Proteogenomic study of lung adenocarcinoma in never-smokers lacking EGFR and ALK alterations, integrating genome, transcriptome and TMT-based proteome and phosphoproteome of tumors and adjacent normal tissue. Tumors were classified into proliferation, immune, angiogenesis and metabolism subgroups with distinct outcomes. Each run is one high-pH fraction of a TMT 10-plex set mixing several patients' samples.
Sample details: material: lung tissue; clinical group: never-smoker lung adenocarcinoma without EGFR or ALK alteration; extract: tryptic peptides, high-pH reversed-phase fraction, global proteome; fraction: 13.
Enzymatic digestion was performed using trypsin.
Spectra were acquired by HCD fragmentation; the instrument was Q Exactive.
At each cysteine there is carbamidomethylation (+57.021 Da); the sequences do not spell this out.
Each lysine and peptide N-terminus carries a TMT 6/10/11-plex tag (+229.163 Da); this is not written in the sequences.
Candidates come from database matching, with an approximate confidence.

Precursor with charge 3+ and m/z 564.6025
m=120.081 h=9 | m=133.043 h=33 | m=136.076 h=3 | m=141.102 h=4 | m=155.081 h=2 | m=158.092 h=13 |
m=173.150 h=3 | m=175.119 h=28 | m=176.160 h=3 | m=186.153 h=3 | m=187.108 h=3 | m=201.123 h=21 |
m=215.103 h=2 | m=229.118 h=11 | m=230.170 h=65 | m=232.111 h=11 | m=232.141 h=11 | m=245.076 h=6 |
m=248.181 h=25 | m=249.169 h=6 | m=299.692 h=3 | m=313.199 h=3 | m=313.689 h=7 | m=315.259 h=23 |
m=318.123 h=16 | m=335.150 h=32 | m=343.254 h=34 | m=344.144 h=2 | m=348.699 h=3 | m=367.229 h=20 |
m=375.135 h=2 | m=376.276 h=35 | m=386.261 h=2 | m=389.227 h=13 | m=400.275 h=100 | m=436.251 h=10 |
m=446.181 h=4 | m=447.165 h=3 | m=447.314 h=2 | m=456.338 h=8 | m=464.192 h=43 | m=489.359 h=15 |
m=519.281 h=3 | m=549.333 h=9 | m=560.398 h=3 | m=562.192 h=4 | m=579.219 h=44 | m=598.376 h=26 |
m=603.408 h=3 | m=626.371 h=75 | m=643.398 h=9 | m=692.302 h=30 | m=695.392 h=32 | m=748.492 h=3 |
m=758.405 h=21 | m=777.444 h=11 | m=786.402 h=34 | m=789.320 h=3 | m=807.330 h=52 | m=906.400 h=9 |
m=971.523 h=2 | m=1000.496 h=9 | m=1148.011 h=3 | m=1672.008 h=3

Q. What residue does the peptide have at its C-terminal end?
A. Arginine, i.e. R.

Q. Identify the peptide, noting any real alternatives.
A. IGPECVDIDECR
Est. probability: 0.99

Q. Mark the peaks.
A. 133.043 imm C(cam) | 155.081 GP internal | 158.092 y1-NH3 | 175.119 y1 | 187.108 VD-CO internal | 201.123 DI-CO internal | 215.103 VD internal | 229.118 DI internal | 230.170 cleaved tag | 245.076 DE internal | 315.259 a1 | 318.123 y2-NH3 | 335.150 y2 | 343.254 b1 | 344.144 DID internal | 375.135 CVD internal | 400.275 b2 | 446.181 y3-H2O | 447.165 y3-NH3 | 464.192 y3 | 562.192 y4-NH3 | 579.219 y4 | 598.376 a4 | 626.371 b4 | 692.302 y5 | 758.405 a5 | 786.402 b5 | 789.320 y6-H2O | 807.330 y6 | 906.400 y7 | 1000.496 b7

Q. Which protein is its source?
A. EGF-containing fibulin-like extracellular matrix protein 2 (EFEMP2, O95967), residues 158 to 169.

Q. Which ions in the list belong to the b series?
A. b1, b2, b4, b5 and b7.

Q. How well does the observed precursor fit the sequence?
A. Referenced to the computed m/z of 564.6025, the error is 0.0 ppm.

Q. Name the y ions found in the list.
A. y1, y2, y3, y4, y5, y6 and y7.